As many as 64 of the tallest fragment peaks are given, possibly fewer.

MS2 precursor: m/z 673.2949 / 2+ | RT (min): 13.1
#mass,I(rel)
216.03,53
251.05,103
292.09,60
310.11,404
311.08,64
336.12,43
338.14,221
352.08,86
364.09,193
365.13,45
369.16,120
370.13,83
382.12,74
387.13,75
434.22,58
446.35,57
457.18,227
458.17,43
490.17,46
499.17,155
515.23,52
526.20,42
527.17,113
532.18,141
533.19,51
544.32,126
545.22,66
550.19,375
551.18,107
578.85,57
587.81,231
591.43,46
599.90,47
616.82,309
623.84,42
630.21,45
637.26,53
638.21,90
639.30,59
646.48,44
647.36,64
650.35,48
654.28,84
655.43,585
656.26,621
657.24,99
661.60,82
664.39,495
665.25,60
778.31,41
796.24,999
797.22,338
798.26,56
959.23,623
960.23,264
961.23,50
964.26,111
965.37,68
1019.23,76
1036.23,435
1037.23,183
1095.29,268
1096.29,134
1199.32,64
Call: GNSKYPNC[+57.0215]DYK, probability 99%
Mods: carbamidomethylation on C8 | Formula: C57H84N16O20S | Calculated monoisotopic mass: 1344.5769 Da | Error: -1.2 ppm | Matched intensity: 52% | Backbone bonds with an ion: 7 of 10 | Observed mass: 1344.575 Da
Assigned peaks: {"292.09": "y2-18", "310.11": "y2", "369.16": "b4-18", "387.13": "b4", "532.18": "b5-18", "544.32": "y8(2+)", "550.19": "b5", "551.18": "b5 M+1", "587.81": "y9(2+)", "630.21": "b6-17", "647.36": "b6", "664.39": "parent-18(2+)", "778.31": "y6-18", "796.24": "y6", "797.22": "y6 M+1", "959.23": "y7", "960.23": "y7 M+1", "1019.23": "b9-17", "1036.23": "b9", "1037.23": "b9 M+1", "1199.32": "b10"}

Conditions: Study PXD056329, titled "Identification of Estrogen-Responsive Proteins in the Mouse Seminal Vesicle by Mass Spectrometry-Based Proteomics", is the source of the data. Derived from Mus musculus. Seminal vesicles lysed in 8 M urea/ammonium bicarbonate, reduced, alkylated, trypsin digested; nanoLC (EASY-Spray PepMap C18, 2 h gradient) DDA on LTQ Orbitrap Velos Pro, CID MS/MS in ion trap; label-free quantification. Experimental condition: strain: CD-1; material: seminal vesicle; health: orchidectomized; treatment: vehicle (corn oil); time: 5 days daily injection, 24 h after last dose. Digestion protease: trypsin. Instrument of acquisition: LTQ Orbitrap Velos. Fragment m/z values are accurate only to about 0.5.